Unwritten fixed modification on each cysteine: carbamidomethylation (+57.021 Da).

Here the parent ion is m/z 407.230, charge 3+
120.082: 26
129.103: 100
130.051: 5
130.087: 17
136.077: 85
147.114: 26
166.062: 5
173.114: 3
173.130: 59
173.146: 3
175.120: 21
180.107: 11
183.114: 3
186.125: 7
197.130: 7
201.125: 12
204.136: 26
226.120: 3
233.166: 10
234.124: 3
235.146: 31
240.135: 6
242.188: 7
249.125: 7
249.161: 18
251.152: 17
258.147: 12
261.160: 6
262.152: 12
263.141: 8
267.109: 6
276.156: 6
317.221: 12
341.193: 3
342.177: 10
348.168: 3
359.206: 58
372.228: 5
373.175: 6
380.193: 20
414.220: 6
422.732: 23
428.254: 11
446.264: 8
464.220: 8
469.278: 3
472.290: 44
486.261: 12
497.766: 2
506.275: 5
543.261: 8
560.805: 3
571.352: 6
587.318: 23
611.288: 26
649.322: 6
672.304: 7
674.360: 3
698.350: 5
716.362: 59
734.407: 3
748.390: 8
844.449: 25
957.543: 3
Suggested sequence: VYLKEDLPSR (99%)
Molecular formula: C55H90N14O17
Calculated monoisotopic mass: 1218.6608 Da
Cleavages seen: 9 of 9
Order not fixed by the main ion series: none
Annotation: y1 at 175.120, y2 at 262.152, y3 at 359.206, y3++ at 180.107, y4 at 472.290, y5 at 587.318, y6 at 716.362, y7 at 844.449, y7++ at 422.732, y8 at 957.543, y9++ at 560.805, b2 at 263.141, b6 at 748.390, y3-H2O at 341.193, y3-NH3 at 342.177, y6-H2O at 698.350, y7-NH3++ at 414.220, a2 at 235.146, internal KE-H2O at 240.135, internal LK at 242.188, internal KE at 258.147, internal KED at 373.175, internal LKED at 486.261, Y immonium at 136.077

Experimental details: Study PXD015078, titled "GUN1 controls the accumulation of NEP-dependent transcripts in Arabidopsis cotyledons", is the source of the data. The sample comes from Arabidopsis thaliana. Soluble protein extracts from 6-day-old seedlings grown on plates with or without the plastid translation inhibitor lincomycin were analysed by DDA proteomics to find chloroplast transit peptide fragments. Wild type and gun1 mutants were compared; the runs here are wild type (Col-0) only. Sample details: strain: Col-0; genotype: wild type; material: seedlings (cotyledons); treatment: lincomycin; time: 6 days after sowing; extract: soluble protein fraction. The protease here was trypsin. Mass spectrometer used: Q Exactive.